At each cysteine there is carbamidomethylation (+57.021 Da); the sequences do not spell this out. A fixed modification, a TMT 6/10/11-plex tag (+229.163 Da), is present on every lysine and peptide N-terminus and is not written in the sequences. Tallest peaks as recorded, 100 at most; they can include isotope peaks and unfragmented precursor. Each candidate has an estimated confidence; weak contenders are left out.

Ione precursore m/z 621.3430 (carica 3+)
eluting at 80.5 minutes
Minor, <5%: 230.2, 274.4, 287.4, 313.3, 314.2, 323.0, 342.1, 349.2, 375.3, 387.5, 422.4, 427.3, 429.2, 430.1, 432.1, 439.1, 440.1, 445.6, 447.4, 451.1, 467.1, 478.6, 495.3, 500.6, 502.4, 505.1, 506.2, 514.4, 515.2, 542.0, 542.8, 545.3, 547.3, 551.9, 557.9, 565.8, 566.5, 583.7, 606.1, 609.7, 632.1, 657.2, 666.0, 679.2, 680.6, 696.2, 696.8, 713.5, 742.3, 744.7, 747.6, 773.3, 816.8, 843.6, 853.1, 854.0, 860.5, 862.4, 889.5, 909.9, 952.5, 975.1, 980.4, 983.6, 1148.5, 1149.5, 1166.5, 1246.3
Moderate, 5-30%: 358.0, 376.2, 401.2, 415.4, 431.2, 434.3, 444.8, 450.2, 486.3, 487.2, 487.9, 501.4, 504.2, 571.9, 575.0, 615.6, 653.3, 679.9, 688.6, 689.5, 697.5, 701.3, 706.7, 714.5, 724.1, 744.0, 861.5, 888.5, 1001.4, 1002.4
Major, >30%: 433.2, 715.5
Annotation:
376.2 → y1
433.2 → y2
504.2 → y3
714.5 → y5
861.5 → y6
431.2 → y6 2+
487.9 → y7 2+
450.2 → b2
547.3 → b3
773.3 → b5
888.5 → b6
444.8 → b6 2+
1001.4 → b7
501.4 → b7 2+
575.0 → b8 2+
679.9 → b10 2+
715.5 → b11 2+
744.0 → b12 2+
486.3 → y3-H2O
697.5 → y5-NH3
565.8 → b8-H2O 2+
434.3 → y2 isotope
451.1 → b2 isotope
505.1 → y3 isotope
862.4 → y6 isotope
889.5 → b6 isotope
1002.4 → b7 isotope
First choice: GYPPEDIFN(-nh3)LAGK (0.70)

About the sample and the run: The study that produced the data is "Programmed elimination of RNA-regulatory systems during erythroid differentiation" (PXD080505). Organisms in this study: Homo sapiens and Mus musculus. The peptides result from digestion with trypsin. Fragmentation was carried out by CID. Fragment m/z values are accurate only to about 0.5.